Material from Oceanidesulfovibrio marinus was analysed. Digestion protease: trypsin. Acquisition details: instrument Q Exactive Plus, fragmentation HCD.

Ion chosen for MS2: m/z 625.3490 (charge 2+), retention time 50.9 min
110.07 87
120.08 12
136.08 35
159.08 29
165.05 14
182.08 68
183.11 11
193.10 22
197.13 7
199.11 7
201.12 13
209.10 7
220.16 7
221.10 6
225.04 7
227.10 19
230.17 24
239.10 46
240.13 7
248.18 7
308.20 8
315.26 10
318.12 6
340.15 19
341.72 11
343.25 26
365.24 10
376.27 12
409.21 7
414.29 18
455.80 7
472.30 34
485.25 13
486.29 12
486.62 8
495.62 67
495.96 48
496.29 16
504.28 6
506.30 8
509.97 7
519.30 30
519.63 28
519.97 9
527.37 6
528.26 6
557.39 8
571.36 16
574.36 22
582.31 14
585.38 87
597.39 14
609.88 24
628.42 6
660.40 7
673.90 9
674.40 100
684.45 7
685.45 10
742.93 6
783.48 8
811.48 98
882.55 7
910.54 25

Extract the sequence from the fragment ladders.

The neutral mass is 1248.683 Da for the 2+ precursor at m/z 625.3490.

y-ion ladder, read starting at the C-terminus, from H2O plus a proton (19.018):
y1 182.08: +163.06 = Y
y2 239.10: +57.02 = G
y3 340.15: +101.05 = T
MH+ - last y ion: 909.54 = an unresolved gap

b ladder from the N-terminus, baseline proton = 1.007:
b1 343.25: +342.24 = L/I with the terminal +229.16
b2 472.30: +129.05 = E
b3 585.38: +113.08 = L/I
b5 811.48: +226.10 = possibly E + P (order not shown)
b6 910.54: +99.06 = V
Step from the final b ion to the whole peptide (MH+ - H2O): 321.14 = an unresolved gap

These singly charged ions give only part of the sequence: [TMT6plex]-LEL<gap 226.10>VTGY. Leu and Ile weigh the same, so both are written L.

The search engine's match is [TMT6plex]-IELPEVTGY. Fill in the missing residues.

226.10: PE, 226.095 by calculation
The whole peptide comes to 1248.680 Da, against 1248.683 measured.

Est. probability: 0.99
Peak annotations: 136.08 imm(Y); 182.08 y1; 230.17 whole tag; 239.10 y2; 315.26 a1; 340.15 y3; 343.25 b1; 472.30 b2; 557.39 a3; 585.38 b3; 783.48 a5; 811.48 b5; 882.55 a6; 910.54 b6